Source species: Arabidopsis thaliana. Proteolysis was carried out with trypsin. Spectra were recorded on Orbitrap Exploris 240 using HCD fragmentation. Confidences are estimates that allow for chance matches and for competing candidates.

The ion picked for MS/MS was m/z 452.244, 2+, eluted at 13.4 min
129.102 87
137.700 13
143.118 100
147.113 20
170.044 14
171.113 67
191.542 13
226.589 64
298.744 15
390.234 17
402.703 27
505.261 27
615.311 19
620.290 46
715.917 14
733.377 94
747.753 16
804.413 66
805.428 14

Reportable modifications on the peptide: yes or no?
No, none.

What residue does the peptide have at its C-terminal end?
Lysine, symbol K.

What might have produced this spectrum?
#1 VAIDDKDK | 99%

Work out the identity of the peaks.
129.102 -> y1-18, 143.118 -> a2, 147.113 -> y1, 171.113 -> b2, 390.234 -> y3, 402.703 -> y7^2, 505.261 -> y4, 620.290 -> y5, 733.377 -> y6, 804.413 -> y7

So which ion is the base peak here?
m/z 143.118 = a2; the first 2 residues (VA), charge 1+, minus CO.

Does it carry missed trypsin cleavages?
The enzyme failed to cut after K6, giving a count of 1.